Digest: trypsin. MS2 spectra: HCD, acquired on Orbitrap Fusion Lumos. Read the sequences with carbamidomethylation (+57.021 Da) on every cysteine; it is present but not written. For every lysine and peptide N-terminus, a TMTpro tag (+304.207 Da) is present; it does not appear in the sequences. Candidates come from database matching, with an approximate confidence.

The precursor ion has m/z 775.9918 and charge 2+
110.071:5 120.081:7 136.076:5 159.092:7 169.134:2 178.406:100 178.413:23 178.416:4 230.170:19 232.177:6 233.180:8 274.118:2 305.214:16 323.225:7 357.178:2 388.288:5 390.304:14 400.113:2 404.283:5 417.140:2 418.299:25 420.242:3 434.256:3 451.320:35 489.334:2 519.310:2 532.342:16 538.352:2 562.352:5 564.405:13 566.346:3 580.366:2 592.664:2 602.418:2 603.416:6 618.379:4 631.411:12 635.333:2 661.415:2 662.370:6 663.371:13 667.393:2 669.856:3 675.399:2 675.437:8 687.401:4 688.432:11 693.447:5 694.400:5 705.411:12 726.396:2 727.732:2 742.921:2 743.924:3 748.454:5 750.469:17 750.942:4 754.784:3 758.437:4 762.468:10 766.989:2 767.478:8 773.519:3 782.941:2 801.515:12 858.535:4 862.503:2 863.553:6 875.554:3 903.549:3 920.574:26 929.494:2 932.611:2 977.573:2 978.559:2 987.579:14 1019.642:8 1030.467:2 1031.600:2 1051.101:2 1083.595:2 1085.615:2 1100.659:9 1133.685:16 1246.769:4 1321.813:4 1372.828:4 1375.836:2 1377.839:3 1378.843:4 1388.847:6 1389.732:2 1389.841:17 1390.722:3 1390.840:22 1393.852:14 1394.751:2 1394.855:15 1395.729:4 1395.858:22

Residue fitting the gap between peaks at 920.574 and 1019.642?
A residue mass of 99.068, that of valine (V), matches the observed gap of 99.068.

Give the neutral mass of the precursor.
1549.969 Da. Working: subtract the proton mass 1.00728 from the m/z, then multiply by 2.

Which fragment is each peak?
whole tag (305.214) | internal-GIGE (357.178) | a1 (390.304) | b1 (418.299) | y1 (451.320) | b2 (532.342) | y2 (564.405) | a3 (603.416) | b3 (631.411) | y3-H2O (675.437) | b4 (688.432) | y3 (693.447) | y4 (750.469) | parent-H2O^2 (766.989) | parent-NH3^2 (767.478) | a5 (773.519) | b5 (801.515) | b6 (858.535) | y5 (863.553) | y6-NH3 (903.549) | y6 (920.574) | b7 (987.579) | y7 (1019.642) | b8 (1100.659) | y8 (1133.685)

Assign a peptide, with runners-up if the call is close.
* INVGIGEIK (confident)

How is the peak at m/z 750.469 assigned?
m/z 750.469: y4, the last 4 residues (GEIK), charge 1+.

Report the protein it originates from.
Protein wntless homolog (WLS, Q5T9L3), residues 209 to 217.

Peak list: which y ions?
y1, y2, y3, y4, y5, y6, y7 and y8.